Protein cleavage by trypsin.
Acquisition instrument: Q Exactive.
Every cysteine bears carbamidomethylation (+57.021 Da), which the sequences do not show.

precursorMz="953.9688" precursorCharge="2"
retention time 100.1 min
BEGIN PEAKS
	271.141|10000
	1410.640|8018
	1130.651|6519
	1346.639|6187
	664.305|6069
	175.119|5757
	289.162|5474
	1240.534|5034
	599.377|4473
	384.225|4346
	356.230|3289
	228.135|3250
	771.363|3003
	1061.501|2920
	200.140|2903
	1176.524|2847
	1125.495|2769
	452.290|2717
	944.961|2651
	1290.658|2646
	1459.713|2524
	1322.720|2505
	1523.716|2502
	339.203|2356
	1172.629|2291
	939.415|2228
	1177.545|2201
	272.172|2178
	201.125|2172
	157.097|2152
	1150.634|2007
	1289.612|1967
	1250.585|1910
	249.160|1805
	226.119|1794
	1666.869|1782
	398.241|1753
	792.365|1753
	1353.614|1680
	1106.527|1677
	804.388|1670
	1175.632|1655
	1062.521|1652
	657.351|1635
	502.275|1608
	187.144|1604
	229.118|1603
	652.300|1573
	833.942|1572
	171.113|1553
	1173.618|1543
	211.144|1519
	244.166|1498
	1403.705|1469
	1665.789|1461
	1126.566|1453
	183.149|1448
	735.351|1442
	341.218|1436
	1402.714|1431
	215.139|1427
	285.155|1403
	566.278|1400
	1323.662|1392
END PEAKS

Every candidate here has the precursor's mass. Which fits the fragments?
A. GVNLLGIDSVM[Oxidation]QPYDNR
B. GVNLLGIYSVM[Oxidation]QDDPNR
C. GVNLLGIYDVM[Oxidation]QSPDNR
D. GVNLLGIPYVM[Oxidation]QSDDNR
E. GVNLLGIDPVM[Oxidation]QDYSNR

Option A. Matched b and y fragment ions: 12 for A, 9 for B, 9 for C, 10 for D and 10 for E.

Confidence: very strong, 99%
Fragment ions: 157.097 b2 | 175.119 y1 | 271.141 b3 | 289.162 y2 | 341.218 int(NLL) | 356.230 a4 | 384.225 b4 | 398.241 int(NLLG) | 664.305 y5 | 792.365 y6 | 944.961 precursor-H2O^2 | 1061.501 y9-CH4SO | 1125.495 y9 | 1176.524 y10-CH4SO | 1240.534 y10 | 1289.612 y11-CH4SO | 1323.662 b13-NH3 | 1346.639 y12-CH4SO | 1353.614 y11 | 1410.640 y12 | 1459.713 y13-CH4SO | 1523.716 y13